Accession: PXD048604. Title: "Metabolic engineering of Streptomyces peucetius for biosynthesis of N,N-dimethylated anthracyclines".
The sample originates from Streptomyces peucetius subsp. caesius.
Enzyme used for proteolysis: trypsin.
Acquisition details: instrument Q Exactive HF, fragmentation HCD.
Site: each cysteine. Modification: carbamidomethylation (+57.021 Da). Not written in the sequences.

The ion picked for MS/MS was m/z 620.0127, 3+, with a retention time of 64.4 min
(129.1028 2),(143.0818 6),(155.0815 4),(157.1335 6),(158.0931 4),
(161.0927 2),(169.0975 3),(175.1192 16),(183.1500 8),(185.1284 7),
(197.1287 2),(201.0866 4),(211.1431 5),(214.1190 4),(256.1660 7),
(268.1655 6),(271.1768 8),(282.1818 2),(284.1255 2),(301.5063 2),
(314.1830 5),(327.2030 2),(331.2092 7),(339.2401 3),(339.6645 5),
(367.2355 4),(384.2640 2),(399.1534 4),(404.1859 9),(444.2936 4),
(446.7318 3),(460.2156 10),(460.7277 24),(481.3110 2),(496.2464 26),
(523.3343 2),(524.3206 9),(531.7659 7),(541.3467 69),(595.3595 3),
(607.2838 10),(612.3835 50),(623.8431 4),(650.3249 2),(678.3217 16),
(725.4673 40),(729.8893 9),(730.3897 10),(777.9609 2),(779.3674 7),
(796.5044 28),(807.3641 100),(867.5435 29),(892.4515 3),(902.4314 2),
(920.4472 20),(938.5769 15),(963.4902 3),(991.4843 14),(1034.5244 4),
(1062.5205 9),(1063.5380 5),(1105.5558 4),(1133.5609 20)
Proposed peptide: RTSDFAEIAAALAPIGVR
Confidence: firm, 99%
Molecular formula: C82H136N24O25
Calculated mass: 1857.0108 Da
Mass error: +2.9 ppm
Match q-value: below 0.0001
What each peak is:
175.1192	y1
331.2092	y3
444.2936	y4
541.3467	y5
271.1768	y5++
612.3835	y6
725.4673	y7
796.5044	y8
867.5435	y9
938.5769	y10
460.2156	b4
607.2838	b5
678.3217	b6
339.6645	b6++
807.3641	b7
404.1859	b7++
920.4472	b8
460.7277	b8++
991.4843	b9
496.2464	b9++
1062.5205	b10
531.7659	b10++
1133.5609	b11
158.0931	y1-NH3
314.1830	y3-NH3
524.3206	y5-NH3
595.3595	y6-NH3
902.4314	b8-H2O
650.3249	a6
779.3674	a7
892.4515	a8
963.4902	a9
1034.5244	a10
143.0818	int AA
157.1335	int IA-CO
169.0975	int AP
183.1500	int PI-CO
185.1284	int IA
201.0866	int AE
211.1431	int PI
214.1190	int AAA
256.1660	int IAA
268.1655	int PIG
282.1818	int LAP
327.2030	int IAAA
367.2355	int PIGV